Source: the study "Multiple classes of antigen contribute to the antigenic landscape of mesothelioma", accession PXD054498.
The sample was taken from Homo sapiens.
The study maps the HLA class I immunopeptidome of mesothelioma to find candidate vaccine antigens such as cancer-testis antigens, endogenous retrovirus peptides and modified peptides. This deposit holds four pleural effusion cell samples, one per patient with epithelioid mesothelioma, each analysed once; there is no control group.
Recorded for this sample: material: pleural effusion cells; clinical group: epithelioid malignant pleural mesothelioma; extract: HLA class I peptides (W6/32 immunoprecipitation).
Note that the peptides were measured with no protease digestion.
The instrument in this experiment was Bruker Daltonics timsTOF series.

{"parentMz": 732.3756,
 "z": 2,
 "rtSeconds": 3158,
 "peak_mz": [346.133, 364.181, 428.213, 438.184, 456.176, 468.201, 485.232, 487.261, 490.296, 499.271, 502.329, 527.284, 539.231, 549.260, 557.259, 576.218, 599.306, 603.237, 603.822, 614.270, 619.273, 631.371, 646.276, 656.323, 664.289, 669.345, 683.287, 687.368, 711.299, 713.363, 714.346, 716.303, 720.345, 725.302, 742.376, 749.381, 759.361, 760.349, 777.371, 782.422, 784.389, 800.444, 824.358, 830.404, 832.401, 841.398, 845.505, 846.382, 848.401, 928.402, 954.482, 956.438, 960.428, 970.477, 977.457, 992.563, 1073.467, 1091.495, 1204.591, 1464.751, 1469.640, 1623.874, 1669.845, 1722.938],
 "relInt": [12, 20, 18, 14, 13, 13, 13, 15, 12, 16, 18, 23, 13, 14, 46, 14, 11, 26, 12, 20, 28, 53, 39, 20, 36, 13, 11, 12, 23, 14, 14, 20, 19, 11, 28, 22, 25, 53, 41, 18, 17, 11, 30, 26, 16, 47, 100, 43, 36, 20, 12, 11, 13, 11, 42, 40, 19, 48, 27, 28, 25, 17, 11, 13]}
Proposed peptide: SYLGQDIAENLQL [probable]
Mods: none
Monoisotopic mass: 1462.7304 Da
Precursor error: +4.3 ppm
Bond coverage: 8 of 12
Source protein: Ubiquitin carboxyl-terminal hydrolase 28 (USP28, Q96RU2)
Location: 1012-1024
Protein's organism: Homo sapiens
Stretches of unproven order: S1-L3, G4-Q5, Q12-L13
Fragment matches:
  760.349 b7-NH3
  1091.495 b10
  977.457 b9
  777.371 b7
  646.276 b6-H2O
  848.401 b8
  664.289 b6
  1204.591 b11
  830.404 b8-H2O
  759.361 b7-H2O
  749.381 a7
  364.181 b3
  1073.467 b10-H2O
  428.213 internal-QDIA
  782.422 y7-H2O
  549.260 b5
  669.345 y6-H2O
  960.428 b9-NH3
  485.232 internal-ENLQ
  687.368 y6
  599.306 y5-NH3
  800.444 y7